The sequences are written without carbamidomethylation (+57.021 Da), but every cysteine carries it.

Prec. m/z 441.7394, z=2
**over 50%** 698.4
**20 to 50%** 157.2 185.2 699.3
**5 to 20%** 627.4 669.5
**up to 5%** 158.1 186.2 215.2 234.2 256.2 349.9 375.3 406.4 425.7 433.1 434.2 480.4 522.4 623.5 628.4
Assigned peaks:
m/z 480.4: y4
m/z 627.4: y5 +F
m/z 698.4: y6 +A
m/z 185.2: b2 +AI
m/z 256.2: b3 +A
m/z 157.2: a2
m/z 375.3: a4
m/z 628.4: y5 13C
m/z 699.3: y6 13C
Putative peptide: AIAFDAFK [99%]
PTMs: none
Molecular formula: C43H63N9O11
Monoisotopic mass: 881.4647 Da
Mass error: -0.5 ppm
Bonds covered: 3 of 7
Residues whose order the peaks leave open: A1-I2, D5-K8

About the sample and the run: Sample from Eubacterium limosum. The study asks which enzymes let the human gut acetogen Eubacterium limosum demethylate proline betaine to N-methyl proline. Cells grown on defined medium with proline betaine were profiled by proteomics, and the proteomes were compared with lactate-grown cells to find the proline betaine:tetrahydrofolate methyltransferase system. Recorded for this sample: strain: ATCC 8486; material: cells; medium: defined medium with 50 mM proline betaine; treatment: growth substrate proline betaine. Digested with trypsin. These spectra were measured on Orbitrap Fusion. The fragment scans are low resolution (about ±0.5 m/z).